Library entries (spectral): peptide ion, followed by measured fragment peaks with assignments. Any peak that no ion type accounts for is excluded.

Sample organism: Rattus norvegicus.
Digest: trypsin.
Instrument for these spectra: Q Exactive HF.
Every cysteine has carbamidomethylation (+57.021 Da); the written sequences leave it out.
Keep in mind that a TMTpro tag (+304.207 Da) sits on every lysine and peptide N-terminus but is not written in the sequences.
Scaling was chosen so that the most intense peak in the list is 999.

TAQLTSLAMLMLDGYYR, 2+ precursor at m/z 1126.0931
136.076 31 imm. Y
158.092 11 y1-NH3
175.119 75 y1
305.215 47 whole tag
321.156 36 y2-NH3
338.182 11 y2
378.267 22 a1
406.262 109 b1
449.305 22 a2
477.299 82 b2
541.240 12 y4-NH3
558.267 663 y4
577.363 24 a3
605.358 150 b3
656.268 11 y5-NH3
673.294 32 y5
690.447 26 a4
718.442 100 b4
786.378 27 y6
801.476 15 b5-H2O
819.490 61 b5
888.510 42 b6-H2O
906.522 55 b6
917.417 46 y7
991.609 14 a7
1001.596 70 b7-H2O
1019.606 58 b7
1030.502 42 y8
1090.643 154 b8
1161.545 63 y9
1221.684 77 b9
1232.581 94 y10
1334.768 45 b10
1345.667 49 y11
1432.696 115 y12
1465.807 22 b11
1533.745 181 y13
1646.825 101 y14
1693.918 37 b13
1757.869 20 y15-NH3
1774.886 68 y15
1845.924 94 y16
2251.177 999 precursor
P(correct): 99%

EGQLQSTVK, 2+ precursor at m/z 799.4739
305.214 62 whole tag
406.262 21 a1
434.257 122 b1
451.320 229 y1
491.277 27 b2
550.388 52 y2
591.343 35 a3
619.337 145 b3
651.435 66 y3
704.426 30 a4
732.421 122 b4
738.468 143 y4
790.468 31 precursor-H2O²⁺
832.483 23 a5
848.516 15 y5-H2O
849.500 27 y5-NH3
860.479 153 b5
866.526 86 y5
919.517 11 a6
929.504 15 b6-H2O
947.511 69 b6
979.610 72 y6
1020.564 14 a7
1030.547 67 b7-H2O
1048.558 94 b7
1119.638 15 a8
1129.615 48 b8-H2O
1147.627 82 b8
1164.691 77 y8
1597.938 999 precursor
P(correct): 99%

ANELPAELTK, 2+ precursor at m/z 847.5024
169.097 17 int. PA
244.093 12 int. NE
298.139 36 int. PAE
305.214 113 whole tag
348.256 53 a1
376.252 145 b1
411.224 21 int. ELPA
451.320 203 y1
462.299 14 a2
490.295 92 b2
512.271 15 int. PAELT
552.367 160 y2
591.343 104 a3
619.337 513 b3
665.452 139 y3
704.427 155 a4
715.396 24 b4-NH3
732.420 644 b4
776.483 21 y4-H2O
794.494 92 y4
865.531 44 y5
872.515 14 a6
900.509 68 b6
944.576 43 y6-H2O
962.584 790 y6
1001.552 32 a7
1029.553 156 b7
1075.668 111 y7
1114.641 11 a8
1142.637 91 b8
1186.699 13 y8-H2O
1204.710 35 y8
1225.672 13 b9-H2O
1243.685 57 b9
1318.754 57 y9
1693.996 999 precursor
P(correct): 99%

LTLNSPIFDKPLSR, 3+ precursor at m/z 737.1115
120.081 78 imm. F
175.119 173 y1
183.149 70 int. PI-CO
187.144 51 int. TL-CO
211.144 35 int. PI
215.139 35 int. TL
262.151 49 y2
305.214 198 whole tag
390.304 129 a1
418.298 308 b1
455.261 67 y4-NH3
472.288 320 y4
501.335 37 b2-H2O
519.346 260 b2
548.339 39 int. DK
604.435 33 a3
632.430 227 b3
695.405 32 int. FDK
805.510 55 a5
815.495 108 b5-H2O
833.505 352 b5
887.567 68 y5-NH3
904.590 999 y5
905.536 41 int. PIFDK
1002.587 48 y6-NH3
1019.617 118 y6
1043.644 65 b7
1166.686 255 y7
1190.711 34 b8
1279.772 83 y8
1288.712 43 b9-NH3
1305.736 225 b9
1376.822 687 y9
1463.856 279 y10
1577.898 336 y11
1690.981 148 y12
1738.045 75 b10
1775.006 46 y13-NH3
1792.031 118 y13
P(correct): 99%